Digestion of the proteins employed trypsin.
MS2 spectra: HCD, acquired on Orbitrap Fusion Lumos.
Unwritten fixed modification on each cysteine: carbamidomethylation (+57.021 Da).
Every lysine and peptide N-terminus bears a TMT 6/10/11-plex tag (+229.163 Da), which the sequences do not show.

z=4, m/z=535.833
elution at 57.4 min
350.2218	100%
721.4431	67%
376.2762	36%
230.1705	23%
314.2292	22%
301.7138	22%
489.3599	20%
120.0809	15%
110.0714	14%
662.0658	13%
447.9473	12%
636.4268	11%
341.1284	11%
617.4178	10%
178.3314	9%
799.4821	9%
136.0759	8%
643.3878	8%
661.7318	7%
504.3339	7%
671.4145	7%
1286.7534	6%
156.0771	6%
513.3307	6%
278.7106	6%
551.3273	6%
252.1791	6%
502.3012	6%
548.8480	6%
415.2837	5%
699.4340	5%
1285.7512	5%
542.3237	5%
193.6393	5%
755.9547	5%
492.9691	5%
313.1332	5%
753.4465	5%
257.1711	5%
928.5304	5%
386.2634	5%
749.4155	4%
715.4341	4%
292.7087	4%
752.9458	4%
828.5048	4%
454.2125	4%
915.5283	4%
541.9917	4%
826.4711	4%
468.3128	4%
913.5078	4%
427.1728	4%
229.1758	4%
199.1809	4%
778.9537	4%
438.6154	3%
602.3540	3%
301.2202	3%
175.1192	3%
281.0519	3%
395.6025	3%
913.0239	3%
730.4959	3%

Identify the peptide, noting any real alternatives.
RVVN[Deamidated]GKVEYFLK
Certainty: 0.99

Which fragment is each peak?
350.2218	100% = b4^2
721.4431	67% = y8^2
376.2762	36% = y1
230.1705	23% = tag ion
314.2292	22% = ?
301.7138	22% = ?
489.3599	20% = y2
120.0809	15% = imm. F
110.0714	14% = ?
662.0658	13% = ?
447.9473	12% = b8^3
636.4268	11% = y3
341.1284	11% = ?
617.4178	10% = ?
178.3314	9% = ?
799.4821	9% = y4
136.0759	8% = imm. Y
643.3878	8% = ?
661.7318	7% = ?
504.3339	7% = ?
671.4145	7% = b8^2
1286.7534	6% = ?
156.0771	6% = ?
513.3307	6% = ?
278.7106	6% = ?
551.3273	6% = b10^3
252.1791	6% = ?
502.3012	6% = b9^3
548.8480	6% = b6-17^2
415.2837	5% = internal GK
699.4340	5% = b4
1285.7512	5% = ?
542.3237	5% = ?
193.6393	5% = b1^2
755.9547	5% = ?
492.9691	5% = ?
313.1332	5% = ?
753.4465	5% = b9^2 isotope
257.1711	5% = ?
928.5304	5% = y5
386.2634	5% = ?
749.4155	4% = ?
715.4341	4% = ?
292.7087	4% = b3^2
752.9458	4% = b9^2
828.5048	4% = ?
454.2125	4% = ?
915.5283	4% = ?
541.9917	4% = ?
826.4711	4% = b10^2
468.3128	4% = b2-17
913.5078	4% = ?
427.1728	4% = ?
229.1758	4% = ?
199.1809	4% = ?
778.9537	4% = y9^2
438.6154	3% = ?
602.3540	3% = ?
301.2202	3% = ?
175.1192	3% = ?
281.0519	3% = ?
395.6025	3% = ?
913.0239	3% = ?
730.4959	3% = ?

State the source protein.
Chromobox protein homolog 3 (CBX3, Q13185), residues 39 to 50.